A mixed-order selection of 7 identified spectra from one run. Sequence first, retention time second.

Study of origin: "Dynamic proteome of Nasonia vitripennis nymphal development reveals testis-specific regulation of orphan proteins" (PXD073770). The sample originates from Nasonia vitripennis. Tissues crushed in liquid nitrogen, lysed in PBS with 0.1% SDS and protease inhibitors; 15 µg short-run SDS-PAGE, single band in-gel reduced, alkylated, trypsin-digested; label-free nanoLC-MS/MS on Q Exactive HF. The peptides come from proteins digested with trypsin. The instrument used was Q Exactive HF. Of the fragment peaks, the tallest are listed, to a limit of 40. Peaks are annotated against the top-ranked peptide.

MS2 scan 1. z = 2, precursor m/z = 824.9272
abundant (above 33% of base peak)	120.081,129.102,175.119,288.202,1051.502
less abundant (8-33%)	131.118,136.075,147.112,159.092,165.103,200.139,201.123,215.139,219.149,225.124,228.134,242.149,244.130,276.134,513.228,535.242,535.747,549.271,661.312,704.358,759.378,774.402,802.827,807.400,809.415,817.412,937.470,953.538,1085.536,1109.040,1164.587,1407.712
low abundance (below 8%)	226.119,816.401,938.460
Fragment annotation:
mz,ion
175.119,y1
661.312,y5
774.402,y6
1051.502,y8
1164.587,y9
1407.712,y11
704.358,y11²⁺
242.149,b2
759.378,y12-H2O²⁺
225.124,b2-NH3
535.242,int YIEE
136.075,Y immonium
Proposed peptide: LQDKLNYIEELDR (very high)
Retention time: 58.0 min

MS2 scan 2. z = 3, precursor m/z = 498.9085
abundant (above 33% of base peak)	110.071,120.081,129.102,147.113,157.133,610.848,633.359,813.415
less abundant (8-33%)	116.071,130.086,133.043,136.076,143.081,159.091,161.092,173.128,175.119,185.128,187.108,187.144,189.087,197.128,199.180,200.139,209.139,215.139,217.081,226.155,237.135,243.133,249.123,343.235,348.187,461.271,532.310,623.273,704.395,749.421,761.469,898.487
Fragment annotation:
mz,ion
147.113,y1
348.187,y3
461.271,y4
532.310,y5
633.359,y6
704.395,y7
189.087,b2
129.102,y1-H2O
130.086,y1-NH3
161.092,a2
133.043,C(cam) immonium
Proposed peptide: STLEEC[+57.0215]AATALNSK (very high)
Retention time: 52.4 min

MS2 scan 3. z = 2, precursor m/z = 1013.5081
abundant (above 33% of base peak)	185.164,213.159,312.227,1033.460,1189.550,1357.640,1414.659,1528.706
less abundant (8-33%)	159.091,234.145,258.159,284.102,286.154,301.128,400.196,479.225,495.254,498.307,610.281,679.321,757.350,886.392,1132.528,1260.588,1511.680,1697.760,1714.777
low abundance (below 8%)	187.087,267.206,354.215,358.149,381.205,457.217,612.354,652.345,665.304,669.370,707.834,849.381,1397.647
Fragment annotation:
mz,ion
234.145,y2
495.254,y4
610.281,y5
757.350,y6
886.392,y7
1033.460,y8
1132.528,y9
1189.550,y10
1260.588,y11
1357.640,y12
679.321,y12²⁺
1414.659,y13
707.834,y13²⁺
1528.706,y14
1714.777,y15
213.159,b2
312.227,b3
498.307,b4
612.354,b5
669.370,b6
1511.680,y14-NH3
1697.760,y15-NH3
849.381,y15-NH3²⁺
652.345,b6-NH3
185.164,a2
258.159,int VW-CO
286.154,int VW
301.128,int WN
358.149,int WNG
400.196,int VWN
457.217,int VWNG
159.091,W immonium
Proposed peptide: VIVWNGPAGVFEFDNFSK (very high)
Retention time: 86.0 min

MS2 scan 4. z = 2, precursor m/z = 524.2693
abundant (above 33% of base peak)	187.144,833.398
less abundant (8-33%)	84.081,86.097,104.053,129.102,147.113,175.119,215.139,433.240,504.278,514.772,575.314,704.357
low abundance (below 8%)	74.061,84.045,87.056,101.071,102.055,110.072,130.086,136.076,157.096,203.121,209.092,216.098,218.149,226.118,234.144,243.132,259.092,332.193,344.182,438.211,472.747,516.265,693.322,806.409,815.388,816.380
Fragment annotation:
mz,ion
147.113,y1
218.149,y2
332.193,y3
433.240,y4
504.278,y5
575.314,y6
704.357,y7
833.398,y8
215.139,b2
344.182,b3
129.102,y1-H2O
130.086,y1-NH3
815.388,y8-H2O
816.380,y8-NH3
74.061,a1
187.144,a2
216.098,int TN
243.132,int LE
259.092,int EE
84.045,E-H2O immonium
84.081,K-NH3 immonium
86.097,L/I immonium
87.056,N immonium
102.055,E immonium
Proposed peptide: TLEEAATNAK (very high)
Retention time: 19.9 min

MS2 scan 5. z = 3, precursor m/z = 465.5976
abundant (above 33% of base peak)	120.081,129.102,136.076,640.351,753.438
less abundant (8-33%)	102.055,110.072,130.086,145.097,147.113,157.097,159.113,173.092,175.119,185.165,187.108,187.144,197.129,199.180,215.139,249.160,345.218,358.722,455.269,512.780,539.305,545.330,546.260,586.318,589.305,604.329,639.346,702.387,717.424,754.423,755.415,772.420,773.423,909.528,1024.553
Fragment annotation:
mz,ion
175.119,y1
539.305,y4
640.351,y5
753.438,y6
909.528,y8
455.269,y8²⁺
1024.553,y9
512.780,y9²⁺
157.097,b2
639.346,y12-H2O²⁺
129.102,a2
110.072,H immonium
Proposed peptide: VGTIDGVITHNLR (very high)
Retention time: 48.7 min

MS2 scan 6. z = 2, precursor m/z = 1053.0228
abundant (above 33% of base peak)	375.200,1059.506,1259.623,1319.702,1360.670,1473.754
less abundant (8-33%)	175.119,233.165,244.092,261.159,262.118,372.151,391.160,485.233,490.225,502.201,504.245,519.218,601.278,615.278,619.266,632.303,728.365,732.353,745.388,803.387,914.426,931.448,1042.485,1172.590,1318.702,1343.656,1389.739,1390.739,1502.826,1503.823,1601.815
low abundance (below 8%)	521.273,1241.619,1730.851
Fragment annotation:
mz,ion
175.119,y1
490.225,y4
619.266,y5
732.353,y6
803.387,y7
931.448,y8
1059.506,y9
1172.590,y10
1259.623,y11
1360.670,y12
1473.754,y13
1601.815,y14
261.159,b2
375.200,b3
504.245,b4
632.303,b5
745.388,b6
1730.851,b15
914.426,y8-NH3
1042.485,y9-NH3
1241.619,y11-H2O
615.278,b5-NH3
728.365,b6-NH3
233.165,a2
244.092,int NE
262.118,int FN
372.151,int NEQ
391.160,int FNE
485.233,int NEQI
519.218,int FNEQ
Proposed peptide: IFNEQITSLQQALEDAER (high)
Retention time: 84.2 min

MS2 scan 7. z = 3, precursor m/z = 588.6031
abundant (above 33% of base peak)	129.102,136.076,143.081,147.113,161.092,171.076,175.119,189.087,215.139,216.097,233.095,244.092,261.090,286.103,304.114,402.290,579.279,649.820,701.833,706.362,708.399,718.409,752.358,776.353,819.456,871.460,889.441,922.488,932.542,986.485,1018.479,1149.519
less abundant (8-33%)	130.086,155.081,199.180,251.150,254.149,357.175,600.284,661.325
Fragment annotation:
mz,ion
175.119,y1
661.325,y5
776.353,y6
889.441,y7
1018.479,y8
1149.519,y9
701.833,y12²⁺
752.358,y13²⁺
261.090,b2
233.095,a2
254.149,int PGV
Proposed peptide: METPGVMEIDNDEKR (very high)
Retention time: 43.6 min